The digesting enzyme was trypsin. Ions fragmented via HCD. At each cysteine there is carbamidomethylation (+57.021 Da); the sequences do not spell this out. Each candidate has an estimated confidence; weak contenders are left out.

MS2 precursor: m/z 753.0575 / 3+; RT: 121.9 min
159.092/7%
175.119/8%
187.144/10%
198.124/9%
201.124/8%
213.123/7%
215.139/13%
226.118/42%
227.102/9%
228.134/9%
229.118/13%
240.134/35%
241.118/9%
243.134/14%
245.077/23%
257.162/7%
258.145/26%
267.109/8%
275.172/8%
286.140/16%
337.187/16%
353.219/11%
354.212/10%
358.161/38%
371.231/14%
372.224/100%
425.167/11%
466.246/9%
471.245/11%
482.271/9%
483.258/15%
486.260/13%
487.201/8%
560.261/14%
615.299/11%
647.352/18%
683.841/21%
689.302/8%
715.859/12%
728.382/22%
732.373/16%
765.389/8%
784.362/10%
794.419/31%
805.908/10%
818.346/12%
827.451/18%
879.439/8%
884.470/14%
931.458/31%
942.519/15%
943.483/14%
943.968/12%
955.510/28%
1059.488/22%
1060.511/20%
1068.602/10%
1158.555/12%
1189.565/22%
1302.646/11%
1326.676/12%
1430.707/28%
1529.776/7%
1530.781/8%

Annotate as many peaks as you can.
372.22 y3, 226.12 int QP, 358.16 int ELD, 240.13 b2-H2O, 794.42 y6, 1430.71 y12, 955.51 b9, 258.15 b2, 245.08 int DE, 728.38 b6, 1189.57 y9, 647.35 y5, 827.45 b7, 732.37 b13++, 483.26 y4-NH3, 560.26 int HFFQ, 243.13 int EL, 884.47 b8, 371.23 b3, 486.26 b4, 215.14 int EL-CO, 229.12 int LD, 943.97 y16++, 715.86 y12++, 1326.68 b12, 471.25 int LDEL, 1302.65 y10, 615.30 b5, 353.22 b3-H2O, 805.91 b14++, 354.21 y3-H2O, 1068.60 b10, 466.25 y7++, 482.27 y4-H2O, 241.12 b2-NH3, 198.12 int QP-CO, 228.13 int VGA, 275.17 y2, 765.39 y13++, 879.44 b15++, 487.20 int ELDE, 267.11 int EH, 1530.78 y13 M+1, 201.12 int LD-CO, 257.16 y2-H2O, 1529.78 y13

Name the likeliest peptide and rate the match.
KELDELVGAIEEHFFQPQK (confidence 99%)

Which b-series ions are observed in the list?
b2, b3, b4, b5, b6, b7, b8, b9, b10, b12, b13, b14 and b15.

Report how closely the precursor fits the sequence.
Theoretical m/z = 753.0548, thus error = +3.6 ppm.